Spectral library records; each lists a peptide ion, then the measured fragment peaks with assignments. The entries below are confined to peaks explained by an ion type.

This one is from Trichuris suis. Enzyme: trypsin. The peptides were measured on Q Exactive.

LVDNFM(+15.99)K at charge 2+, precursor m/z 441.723
72.081/29.57 <imm V>
84.081/13.72 <imm K-NH3>
86.097/100.00 <imm L/I>
87.056/1.63 <imm N>
88.040/1.37 <imm D>
104.053/1.34 <imm M>
120.081/7.75 <imm F>
129.102/17.22 <y1-H2O>
130.087/4.59 <y1-NH3>
147.113/7.46 <y1>
185.165/40.60 <a2>
213.160/5.87 <b2>
230.077/6.73 <internal-DN>
230.151/4.56 <y2-CH4SO>
262.118/1.02 <internal-NF>
267.115/1.61 <internal-FM(+15.99)-CO>
276.135/1.21 <y2-H2O>
294.149/6.68 <y2>
295.112/1.52 <internal-FM(+15.99)>
329.146/1.66 <internal-VDN>
377.146/5.22 <internal-DNF>
377.218/2.73 <y3-CH4SO>
491.260/4.08 <y4-CH4SO>
555.259/3.78 <y4>
606.289/15.93 <y5-CH4SO>
670.283/7.93 <y5>
769.356/2.42 <y6>
Assignment confidence: 0.98

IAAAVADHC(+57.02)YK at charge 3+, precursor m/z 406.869
86.097/100.00 <imm L/I>
110.072/8.32 <imm H>
115.087/16.89 <internal-AA-CO>
129.102/9.00 <y1-H2O>
130.086/4.20 <y1-NH3>
143.082/25.42 <internal-AA>
143.118/15.84 <internal-AV-CO>
147.113/5.29 <y1>
157.133/15.64 <a2>
171.113/7.70 <internal-AV>
185.129/10.93 <b2>
214.119/15.42 <internal-AAA>
242.150/5.60 <internal-AAV>
253.093/2.09 <internal-DH>
298.097/5.63 <internal-HC(+57.02)>
304.136/2.59 <y4++>
310.178/1.88 <y2>
313.188/1.78 <internal-AAAV>
324.131/4.03 <internal-ADH>
388.164/1.63 <y6-H2O++>
397.167/6.83 <y6++>
413.124/2.16 <internal-DHC(+57.02)>
446.702/6.88 <y7++>
470.206/10.63 <y3>
482.224/3.32 <y8++>
484.161/4.69 <internal-ADHC(+57.02)>
553.258/1.82 <y10++>
607.268/14.72 <y4>
722.293/8.43 <y5>
775.323/3.55 <y6-H2O>
793.330/25.95 <y6>
892.395/7.79 <y7>
963.435/3.66 <y8>
Assignment confidence: 0.99

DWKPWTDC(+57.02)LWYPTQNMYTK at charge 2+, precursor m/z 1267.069
199.108/6.62 <internal-PT>
230.150/13.87 <y2-H2O>
248.161/6.31 <y2>
256.146/10.74 <internal-PW-CO>
274.119/28.34 <a2>
284.139/20.46 <internal-PW>
302.115/13.60 <b2>
385.191/8.79 <internal-PWT>
393.215/16.24 <y3-H2O>
441.211/10.58 <internal-PTQN>
500.214/22.84 <internal-PWTD>
524.256/8.92 <y4-H2O>
542.264/6.74 <y4>
572.249/11.40 <internal-PTQNM>
638.299/15.70 <y5-H2O>
656.311/8.44 <y5>
735.314/7.92 <internal-PTQNMY>
766.357/7.41 <y6-H2O>
773.329/13.54 <internal-PWTDC(+57.02)L>
867.401/6.38 <y7-H2O>
929.424/6.81 <b7>
964.457/100.00 <y8-H2O>
982.467/42.21 <y8>
1107.519/9.00 <y17-H2O++>
1127.520/43.60 <y9-H2O>
1145.531/18.40 <y9>
1313.603/19.79 <y10-H2O>
1331.614/7.53 <y10>
1551.667/12.66 <b11>
1586.711/9.06 <y12-H2O>
1701.733/9.66 <y13-H2O>
1802.801/8.22 <y14-H2O>
2085.918/24.46 <y16-H2O>
2103.939/7.56 <y16>
2104.894/7.55 <b16-H2O>
Assignment confidence: 0.99

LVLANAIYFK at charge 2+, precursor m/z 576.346
84.081/8.47 <imm K-NH3>
86.097/100.00 <imm L/I>
87.056/2.28 <imm N>
120.081/15.15 <imm F>
129.102/11.15 <y1-H2O>
130.086/6.30 <y1-NH3>
136.076/9.50 <imm Y>
147.113/11.91 <y1>
157.134/7.17 <internal-LA-CO>
158.093/2.28 <internal-AN-CO>
185.129/6.26 <internal-LA>
185.165/73.05 <a2>
186.088/5.15 <internal-AN>
213.160/33.91 <b2>
257.125/7.45 <internal-ANA>
276.168/1.59 <y2-H2O>
277.154/1.58 <y2-NH3>
283.145/3.03 <internal-YF-CO>
294.181/10.24 <y2>
299.171/11.78 <internal-LAN>
311.139/2.23 <internal-YF>
326.245/2.86 <b3>
348.192/1.65 <internal-AIY>
370.208/16.33 <internal-LANA>
457.245/24.66 <y3>
462.236/2.29 <internal-NAIY>
570.329/6.01 <y4>
641.365/4.43 <y5>
755.408/10.06 <y6>
826.446/14.78 <y7>
939.530/18.12 <y8>
Assignment confidence: 0.99

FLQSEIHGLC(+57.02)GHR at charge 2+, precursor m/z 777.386
110.072/100.00 <imm H>
112.087/5.07 <imm R-NH3>
120.081/28.17 <imm F>
158.092/4.36 <y1-NH3>
175.119/36.91 <y1>
216.098/6.22 <internal-QS>
233.165/29.27 <a2>
242.150/5.18 <internal-LQ>
261.160/12.72 <b2>
327.130/6.05 <internal-QSE-H2O>
345.140/4.63 <internal-QSE>
369.198/5.25 <y3>
389.220/8.73 <b3>
418.702/11.14 <y7++>
458.232/5.12 <b4-H2O>
529.223/10.77 <y4>
583.280/8.10 <y10++>
605.289/5.87 <b5>
638.311/13.50 <y11-H2O++>
638.799/19.86 <y11-NH3++>
642.311/5.50 <y5>
647.313/6.28 <y11++>
682.309/5.08 <y6-NH3>
699.336/55.13 <y6>
703.849/7.03 <y12++>
768.369/7.84 <precursor-H2O++>
836.394/54.83 <y7>
949.479/25.42 <y8>
1078.514/11.74 <y9>
1165.553/28.37 <y10>
1276.579/6.13 <y11-NH3>
1293.613/11.78 <y11>
Assignment confidence: 0.99